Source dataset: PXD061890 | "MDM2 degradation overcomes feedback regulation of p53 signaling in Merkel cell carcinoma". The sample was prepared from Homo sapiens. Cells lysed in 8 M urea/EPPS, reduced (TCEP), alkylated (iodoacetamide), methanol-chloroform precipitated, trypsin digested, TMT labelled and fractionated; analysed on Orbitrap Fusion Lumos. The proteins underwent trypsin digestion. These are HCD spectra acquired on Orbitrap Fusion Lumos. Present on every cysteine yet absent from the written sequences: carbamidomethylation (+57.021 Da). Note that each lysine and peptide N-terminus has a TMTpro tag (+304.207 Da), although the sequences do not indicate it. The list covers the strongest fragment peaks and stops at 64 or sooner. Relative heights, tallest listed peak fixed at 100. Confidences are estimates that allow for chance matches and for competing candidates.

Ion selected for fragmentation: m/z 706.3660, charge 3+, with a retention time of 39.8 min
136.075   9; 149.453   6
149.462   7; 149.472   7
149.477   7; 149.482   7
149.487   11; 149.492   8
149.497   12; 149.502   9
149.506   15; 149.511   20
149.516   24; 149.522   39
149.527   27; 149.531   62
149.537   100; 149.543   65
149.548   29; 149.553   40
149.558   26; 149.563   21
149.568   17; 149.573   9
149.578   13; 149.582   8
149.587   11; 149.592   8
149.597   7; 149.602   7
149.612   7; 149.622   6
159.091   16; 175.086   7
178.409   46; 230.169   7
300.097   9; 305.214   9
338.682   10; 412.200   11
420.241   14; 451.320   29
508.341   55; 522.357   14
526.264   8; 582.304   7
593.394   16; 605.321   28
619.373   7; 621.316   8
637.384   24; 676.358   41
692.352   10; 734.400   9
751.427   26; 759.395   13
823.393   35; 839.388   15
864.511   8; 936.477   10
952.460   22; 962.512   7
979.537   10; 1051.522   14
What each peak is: 159.091 is imm(W); 305.214 is whole tag; 420.241 is b(1); 451.320 is y(1); 508.341 is y(2); 605.321 is b(3); 619.373 is y(3)-H2O; 637.384 is y(3); 676.358 is b(4); 734.400 is y(4)-NH3; 751.427 is y(4); 839.388 is b(5); 864.511 is y(5); 962.512 is y(6)-NH3; 979.537 is y(6)
Peptide: DGQAM(+31.99)LWDLNEGK [highly likely]
Elemental formula: C79[13C]14H147N19[15N]4O30S; Calculated mass: 2116.0756 Da; Share of listed intensity explained: 25%; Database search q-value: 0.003; From protein: Small ribosomal subunit protein RACK1 (RACK1, P63244); Position in protein: 213-225; Organism: Homo sapiens; Measured neutral mass: 2116.076 Da